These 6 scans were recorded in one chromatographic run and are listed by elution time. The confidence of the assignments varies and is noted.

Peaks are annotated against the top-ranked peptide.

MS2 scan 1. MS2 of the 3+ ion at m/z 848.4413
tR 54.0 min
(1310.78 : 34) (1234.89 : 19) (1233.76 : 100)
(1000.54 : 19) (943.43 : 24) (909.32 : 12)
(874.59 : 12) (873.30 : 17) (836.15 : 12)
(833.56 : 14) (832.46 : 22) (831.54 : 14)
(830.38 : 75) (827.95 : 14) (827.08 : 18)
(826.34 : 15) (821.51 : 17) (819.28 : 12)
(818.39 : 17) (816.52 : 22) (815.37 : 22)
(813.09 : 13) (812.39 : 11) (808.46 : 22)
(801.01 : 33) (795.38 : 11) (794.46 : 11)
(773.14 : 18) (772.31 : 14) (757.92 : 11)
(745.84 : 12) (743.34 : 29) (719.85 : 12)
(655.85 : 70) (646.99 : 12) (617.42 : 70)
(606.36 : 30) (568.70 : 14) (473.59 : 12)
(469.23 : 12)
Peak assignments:
y8+	909.32
y11+ +PVQ	1233.76
y11++	617.42
y15++	772.31
y16++ +G	801.01
b6+	743.34
b8+ +VT	943.43
b9+ +G	1000.54
b12++ +PGG	606.36
b13+ +V	1310.78
b13++	655.85
b16++ +PVQ	818.39
b3-H2O+	469.23
b13-H2O++	646.99
y11+ isotope	1234.89
Interpretation: (tmt)-GAEAANVTGPGGVPVQGSK(ac)YAADR (prob. 90%)
PTMs: a TMT 6/10/11-plex tag on the N-terminus and acetylation on K19 | Species: Homo sapiens

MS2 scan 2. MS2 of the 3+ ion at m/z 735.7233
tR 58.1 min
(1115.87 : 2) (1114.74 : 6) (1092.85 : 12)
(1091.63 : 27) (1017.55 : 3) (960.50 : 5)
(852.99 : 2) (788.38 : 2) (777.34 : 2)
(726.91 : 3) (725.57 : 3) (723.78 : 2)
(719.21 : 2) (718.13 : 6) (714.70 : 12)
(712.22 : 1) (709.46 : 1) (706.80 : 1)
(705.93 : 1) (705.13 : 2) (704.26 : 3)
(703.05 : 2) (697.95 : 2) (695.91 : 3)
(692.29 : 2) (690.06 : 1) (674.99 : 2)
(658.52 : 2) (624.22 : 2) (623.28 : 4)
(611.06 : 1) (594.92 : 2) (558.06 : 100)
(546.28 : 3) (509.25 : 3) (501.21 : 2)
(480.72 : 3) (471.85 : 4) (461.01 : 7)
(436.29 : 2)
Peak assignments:
y4+	501.21
y8++	461.01
y9+ +P	1017.55
y9++	509.25
y10+ +P	1114.74
y10++	558.06
y11++ +M	623.28
b7+	960.50
b8+ +M	1091.63
y10+ isotope	1115.87
Interpretation: (tmt)-TNIDESAMPPPPPQGVK(ac)R (prob. 90%)
PTMs: a TMT 6/10/11-plex tag on the N-terminus and acetylation on K17 | Species: Homo sapiens

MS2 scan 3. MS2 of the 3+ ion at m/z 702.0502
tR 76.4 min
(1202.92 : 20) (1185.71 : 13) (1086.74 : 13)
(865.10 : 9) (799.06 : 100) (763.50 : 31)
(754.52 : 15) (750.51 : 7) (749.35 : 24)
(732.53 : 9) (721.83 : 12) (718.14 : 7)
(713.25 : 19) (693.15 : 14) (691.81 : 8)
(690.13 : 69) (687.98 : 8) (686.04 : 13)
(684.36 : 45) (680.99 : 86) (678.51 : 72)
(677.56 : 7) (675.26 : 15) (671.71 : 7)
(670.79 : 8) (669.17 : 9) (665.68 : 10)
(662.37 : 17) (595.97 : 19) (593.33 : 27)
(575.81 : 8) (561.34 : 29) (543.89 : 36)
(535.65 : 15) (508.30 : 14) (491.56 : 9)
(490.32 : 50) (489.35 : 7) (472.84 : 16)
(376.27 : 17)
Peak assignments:
y1+ +K(tmt)	376.27
y2+ +N	490.32
y3+ +A	561.34
y4+ +T	662.37
y5+ +S	749.35
b6++	472.84
b7++ +A	508.30
b8++ +A	543.89
b9+ +V	1185.71
b9++	593.33
b10++ +K(ac)	678.51
b11++ +S	721.83
b14++ +TAN	865.10
b12-H2O++	763.50
b13-H2O++	799.06
Interpretation: (tmt)-IDEMPEAAVK(ac)STANK(tmt) (prob. 99%)
PTMs: a TMT 6/10/11-plex tag on the N-terminus, acetylation on K10 and a TMT 6/10/11-plex tag on K15 | Species: Homo sapiens

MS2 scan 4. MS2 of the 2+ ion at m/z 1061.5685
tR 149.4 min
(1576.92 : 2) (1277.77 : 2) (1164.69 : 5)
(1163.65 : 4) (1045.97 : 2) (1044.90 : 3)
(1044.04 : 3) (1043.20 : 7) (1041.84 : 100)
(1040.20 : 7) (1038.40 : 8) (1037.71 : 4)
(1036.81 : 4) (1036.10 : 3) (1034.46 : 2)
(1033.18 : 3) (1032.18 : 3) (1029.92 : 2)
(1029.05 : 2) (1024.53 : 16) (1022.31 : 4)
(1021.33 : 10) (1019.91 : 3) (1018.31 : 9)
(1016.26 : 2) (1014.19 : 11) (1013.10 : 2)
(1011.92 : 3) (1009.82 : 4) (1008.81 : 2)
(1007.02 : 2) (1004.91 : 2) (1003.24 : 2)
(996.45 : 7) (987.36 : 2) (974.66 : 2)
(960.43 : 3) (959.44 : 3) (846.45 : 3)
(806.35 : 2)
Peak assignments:
y6+	806.35
y9+ +PFI	1163.65
b6+	846.45
b7+ +L	959.44
b8-H2O+	1038.40
Interpretation: (tmt)-AFVGNQLPFIGFTYYR (prob. 60%)

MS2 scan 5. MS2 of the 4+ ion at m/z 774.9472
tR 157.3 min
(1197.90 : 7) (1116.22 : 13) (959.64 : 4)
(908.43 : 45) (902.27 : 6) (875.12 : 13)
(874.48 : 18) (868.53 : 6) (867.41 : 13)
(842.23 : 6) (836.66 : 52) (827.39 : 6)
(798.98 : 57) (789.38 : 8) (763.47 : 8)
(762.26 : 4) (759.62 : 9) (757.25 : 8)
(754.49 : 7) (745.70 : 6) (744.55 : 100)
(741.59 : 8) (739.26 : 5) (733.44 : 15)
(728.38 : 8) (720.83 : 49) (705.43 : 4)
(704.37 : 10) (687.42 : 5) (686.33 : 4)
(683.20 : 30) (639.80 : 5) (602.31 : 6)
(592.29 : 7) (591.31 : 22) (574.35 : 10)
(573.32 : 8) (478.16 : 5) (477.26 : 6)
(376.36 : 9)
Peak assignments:
y1+ +K(tmt)	376.36
y2+ +T	477.26
y3+ +N	591.31
y4+ +I	704.37
y5+ +Y	867.41
y12++	789.38
b17+++	720.83
b18+++ +A	744.55
b21+++ +YIN	874.48
y3-H2O+	573.32
y3-NH3+	574.35
y4-H2O+	686.33
y4-NH3+	687.42
y10++ or b16+++	683.20
y3+ isotope	592.29
y4+ isotope	705.43
y5+ isotope	868.53
Interpretation: (tmt)-RLPVTNEMVHNLVAIELAYINTK(tmt) (prob. 95%)
PTMs: a TMT 6/10/11-plex tag on the N-terminus and a TMT 6/10/11-plex tag on K23 | Species: Homo sapiens

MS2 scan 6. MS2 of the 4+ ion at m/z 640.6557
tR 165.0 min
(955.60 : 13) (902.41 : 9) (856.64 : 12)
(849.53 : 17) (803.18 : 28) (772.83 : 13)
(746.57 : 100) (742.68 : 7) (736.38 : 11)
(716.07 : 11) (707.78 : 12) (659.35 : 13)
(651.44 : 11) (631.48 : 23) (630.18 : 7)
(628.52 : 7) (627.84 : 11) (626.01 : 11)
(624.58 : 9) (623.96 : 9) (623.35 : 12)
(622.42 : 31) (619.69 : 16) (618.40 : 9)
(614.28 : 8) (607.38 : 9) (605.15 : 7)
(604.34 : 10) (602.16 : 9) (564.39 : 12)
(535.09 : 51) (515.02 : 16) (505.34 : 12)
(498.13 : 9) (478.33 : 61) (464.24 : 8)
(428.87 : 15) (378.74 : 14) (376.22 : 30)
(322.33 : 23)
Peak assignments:
y1+ +K(tmt)	376.22
y3++ +PK(ac)	322.33
y4++ +L	378.74
y11++	746.57
y11+++	498.13
y12++ +L	803.18
b4+	614.28
b5+ +Q	742.68
b7+ +GG	856.64
b8+ +V	955.60
b8++	478.33
b9++ +L	535.09
b11-H2O++	631.48
Interpretation: (tmt)-VTIAQGGVLPNIQAVLLPK(ac)K(tmt) (prob. 90%)
PTMs: a TMT 6/10/11-plex tag on the N-terminus, acetylation on K19 and a TMT 6/10/11-plex tag on K20

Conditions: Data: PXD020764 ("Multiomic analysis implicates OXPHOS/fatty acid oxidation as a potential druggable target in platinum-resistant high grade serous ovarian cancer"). Sample origin: Homo sapiens. Recorded for this sample: material: cells; health: high grade serous ovarian cancer; extract: acetyl-lysine peptide enrichment (acetylome); multiplexed conditions: cell line pairs (platinum-sensitive and resistant), carboplatin 8 h, 24 h or vehicle, plus bridge channel. The protease used was trypsin. Setup: Orbitrap Fusion, CID. MS2 resolution: low (0.5 m/z tolerance).